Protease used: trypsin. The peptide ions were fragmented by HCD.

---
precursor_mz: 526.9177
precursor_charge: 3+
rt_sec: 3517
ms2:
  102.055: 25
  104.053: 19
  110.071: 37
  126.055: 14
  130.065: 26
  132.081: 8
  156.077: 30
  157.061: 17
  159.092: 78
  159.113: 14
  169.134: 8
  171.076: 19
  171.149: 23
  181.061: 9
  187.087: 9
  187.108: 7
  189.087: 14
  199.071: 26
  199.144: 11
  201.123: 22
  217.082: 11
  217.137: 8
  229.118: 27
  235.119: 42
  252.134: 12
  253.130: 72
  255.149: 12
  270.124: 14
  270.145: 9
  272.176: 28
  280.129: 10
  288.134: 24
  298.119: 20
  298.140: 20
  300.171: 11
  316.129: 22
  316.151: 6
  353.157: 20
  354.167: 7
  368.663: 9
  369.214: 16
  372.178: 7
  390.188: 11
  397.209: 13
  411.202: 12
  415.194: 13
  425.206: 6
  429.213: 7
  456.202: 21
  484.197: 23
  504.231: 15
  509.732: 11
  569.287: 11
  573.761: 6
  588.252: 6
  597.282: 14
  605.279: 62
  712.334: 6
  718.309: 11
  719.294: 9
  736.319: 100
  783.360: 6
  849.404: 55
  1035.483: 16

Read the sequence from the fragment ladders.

Precursor record: m/z 526.9177 | charge 3+ | neutral mass 1577.731 Da.

With water plus a proton (19.018) as the starting point, the y ladder from the C-terminus reads:
y1 156.077: +137.059 = H
y2 253.130: +97.053 = P
y3 390.188: +137.058 = H
y4 504.231: +114.043 = N
y5 605.279: +101.048 = T
y6 736.319: +131.040 = M
y7 849.404: +113.085 = L/I
y8 1035.483: +186.079 = W
How far from the last y ion to MH+? 543.26 = a gap, left open

b ions, from the N-terminus, starting at a proton (1.007):
b2 217.082: +216.075 = maybe C + L/I, or D + T, or E + S; order not shown
b3 316.151: +99.069 = V

The complement of y 1035.483 lies 228.11 from b 316.151: maybe D + L/I, or E + V, or M + P; order not shown

The steps fix <216.075>V<228.11>WLMTNHPH, where a mass stands for residues that they leave open. Mass does not tell L from I, so L stands for either.

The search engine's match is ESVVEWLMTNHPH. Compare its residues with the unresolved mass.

- ES: calculated 216.075, observed 216.075
- VE: calculated 228.111, observed 228.11
The peptide's calculated mass is 1577.730 Da.

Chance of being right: 99%
Annotation:
102.055,a(1)
104.053,imm(M)
110.071,imm(H)
156.077,y(1)
159.092,imm(W)
159.113,int. SV-28
171.149,int. VV-28
187.108,int. SV
189.087,a(2)
199.071,b(2)-18
199.144,int. VV
201.123,int. VE-28
217.082,b(2)
229.118,int. VE
235.119,y(2)-18
253.130,y(2)
272.176,int. WL-28
288.134,int. EW-28
298.119,int. EW-18
298.140,b(3)-18
300.171,int. WL
316.129,int. EW
316.151,b(3)
353.157,int. TNH
368.663,y(6)^2
372.178,y(3)-18
390.188,y(3)
397.209,b(4)-18
411.202,int. EWL-18
415.194,int. VEW
425.206,y(7)^2
429.213,int. EWL
484.197,int. MTNH
504.231,y(4)
509.732,y(8)-17^2
573.761,y(9)-18^2
588.252,y(5)-17
605.279,y(5)
712.334,b(12)^2
718.309,y(6)-18
719.294,y(6)-17
736.319,y(6)
849.404,y(7)
1035.483,y(8)